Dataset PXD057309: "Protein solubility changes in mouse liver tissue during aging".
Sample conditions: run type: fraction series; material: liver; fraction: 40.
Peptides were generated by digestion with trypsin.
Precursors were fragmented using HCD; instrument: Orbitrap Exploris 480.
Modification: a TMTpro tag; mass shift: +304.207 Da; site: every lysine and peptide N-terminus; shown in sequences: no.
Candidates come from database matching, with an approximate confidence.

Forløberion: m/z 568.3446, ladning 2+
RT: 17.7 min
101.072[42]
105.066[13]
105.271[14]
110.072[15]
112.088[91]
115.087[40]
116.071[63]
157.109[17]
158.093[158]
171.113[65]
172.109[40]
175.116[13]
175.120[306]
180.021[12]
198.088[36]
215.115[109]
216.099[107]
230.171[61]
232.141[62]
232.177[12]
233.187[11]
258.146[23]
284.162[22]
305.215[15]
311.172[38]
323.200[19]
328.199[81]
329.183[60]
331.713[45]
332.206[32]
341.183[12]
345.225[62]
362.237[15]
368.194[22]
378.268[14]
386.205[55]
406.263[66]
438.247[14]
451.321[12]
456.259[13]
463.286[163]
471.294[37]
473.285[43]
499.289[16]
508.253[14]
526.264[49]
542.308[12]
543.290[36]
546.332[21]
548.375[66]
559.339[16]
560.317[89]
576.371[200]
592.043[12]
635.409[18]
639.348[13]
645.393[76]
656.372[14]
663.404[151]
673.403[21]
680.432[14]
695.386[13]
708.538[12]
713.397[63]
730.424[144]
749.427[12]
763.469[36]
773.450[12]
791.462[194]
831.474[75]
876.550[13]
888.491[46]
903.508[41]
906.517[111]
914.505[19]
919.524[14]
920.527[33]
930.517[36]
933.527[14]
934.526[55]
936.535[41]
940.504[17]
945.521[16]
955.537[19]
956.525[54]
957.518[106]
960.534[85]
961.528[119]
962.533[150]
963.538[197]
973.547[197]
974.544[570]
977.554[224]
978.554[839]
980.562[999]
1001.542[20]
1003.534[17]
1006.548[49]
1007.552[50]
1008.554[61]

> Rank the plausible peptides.
TGLSQLGR - very high, 99%

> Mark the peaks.
175.12 is y1, 576.37 is b3, 791.46 is b5, 463.29 is b2, 158.09 is y1-17, 663.40 is b4, 730.42 is y7, 215.12 is y2-17, 112.09 is R-17 immonium, 560.32 is y5, 328.20 is y3-17, 645.39 is b4-18, 406.26 is b1, 548.38 is a3, 713.40 is y7-17, 232.14 is y2, 345.23 is y3, 329.18 is int(LSQ), 386.21 is int(GLSQ), 473.29 is y4, 101.07 is Q immonium, 311.17 is int(LSQ-18), 543.29 is y5-17, 763.47 is a5, 258.15 is int(GLS), 673.40 is y6, 635.41 is a4, 157.11 is y1-18, 559.34 is p-18^2, 305.22 is whole tag, 656.37 is y6-17, 378.27 is a1, 456.26 is y4-17, 773.45 is b5-18, 542.31 is y5-18

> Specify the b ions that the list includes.
b1, b2, b3, b4 and b5.

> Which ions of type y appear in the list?
y1, y2, y3, y4, y5, y6 and y7.

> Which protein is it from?
Phosphoenolpyruvate carboxykinase, cytosolic [GTP] (Pck1, Q9Z2V4), residues 108 to 115.

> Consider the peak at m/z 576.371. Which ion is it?
The ion b3 gives the peak at m/z 576.371; it corresponds to the first 3 residues (TGL), charge 1+.